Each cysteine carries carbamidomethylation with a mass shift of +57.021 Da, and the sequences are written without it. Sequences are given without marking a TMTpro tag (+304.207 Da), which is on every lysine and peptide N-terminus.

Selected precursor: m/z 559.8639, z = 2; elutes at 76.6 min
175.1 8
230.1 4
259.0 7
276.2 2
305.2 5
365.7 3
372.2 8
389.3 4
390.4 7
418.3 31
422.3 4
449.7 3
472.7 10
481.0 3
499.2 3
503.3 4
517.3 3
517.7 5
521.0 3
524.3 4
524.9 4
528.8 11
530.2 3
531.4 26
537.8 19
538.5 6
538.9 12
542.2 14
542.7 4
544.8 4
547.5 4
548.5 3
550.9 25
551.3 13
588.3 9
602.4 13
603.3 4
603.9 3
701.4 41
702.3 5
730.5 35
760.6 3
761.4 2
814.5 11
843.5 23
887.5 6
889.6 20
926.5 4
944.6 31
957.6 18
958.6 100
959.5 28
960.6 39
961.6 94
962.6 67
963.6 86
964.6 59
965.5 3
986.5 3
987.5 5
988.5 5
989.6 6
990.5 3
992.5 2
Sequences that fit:
1. LIAQLTR: 65%
2. LLAQLTR: 30%
I/L variants: identical fragment masses.
Fragment matches for the first candidate:
- 175.1: y1+
- 276.2: y2+
- 372.2: y3-NH3+
- 389.3: y3+
- 390.4: a1+
- 418.3: b1+
- 503.3: a2+
- 517.3: y4+
- 531.4: b2+
- 550.9: parent-H2O++
- 588.3: y5+
- 602.4: b3+
- 603.3: b3+ isotope
- 701.4: y6+
- 702.3: y6+ isotope
- 730.5: b4+
- 843.5: b5+
- 944.6: b6+

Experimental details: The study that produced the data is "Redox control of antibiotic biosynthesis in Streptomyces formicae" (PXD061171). The biological source of the sample is Streptomyces formicae. Conditions of this sample: material: whole-cell biomass; medium: SFM agar; time: 5 days growth. Protein cleavage by trypsin. Instrument: Orbitrap Eclipse, CID. Fragment tolerance: 0.5 m/z.